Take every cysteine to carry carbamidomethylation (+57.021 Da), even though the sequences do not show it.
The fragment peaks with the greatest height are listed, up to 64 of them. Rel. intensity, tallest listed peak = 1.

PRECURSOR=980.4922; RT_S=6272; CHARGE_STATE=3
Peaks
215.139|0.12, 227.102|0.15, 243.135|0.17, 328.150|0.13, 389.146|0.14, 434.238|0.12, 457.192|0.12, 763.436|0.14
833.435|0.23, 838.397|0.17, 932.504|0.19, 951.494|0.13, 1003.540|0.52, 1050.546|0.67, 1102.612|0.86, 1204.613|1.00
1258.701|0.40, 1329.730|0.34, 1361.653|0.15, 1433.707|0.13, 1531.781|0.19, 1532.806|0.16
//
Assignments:
- 763.44: y6
- 1204.61: y10
- 1433.71: y13
- 838.40: b8
- 951.49: b9
- 1050.55: b10
- 328.15: int(PET)
- 457.19: int(PETE)
Proposed sequence: LPEADPSQLVPETEGATPSQEAWFALR, 60%
Observed mass: 2938.455 Da
Apparently also in the isolation window: LEWSDAGVVAVTDELTVR, 2+, precursor 980.51. Ions: b2 243.14, y7 833.44, y8 932.50, y9 1003.54, y10 1102.61, y12 1258.70

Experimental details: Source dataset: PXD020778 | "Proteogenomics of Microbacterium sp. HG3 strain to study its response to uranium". The sample originates from Microbacterium sp. Conditions of this sample: strain: HG3. Digestion enzyme: trypsin. These spectra were measured on Q Exactive HF.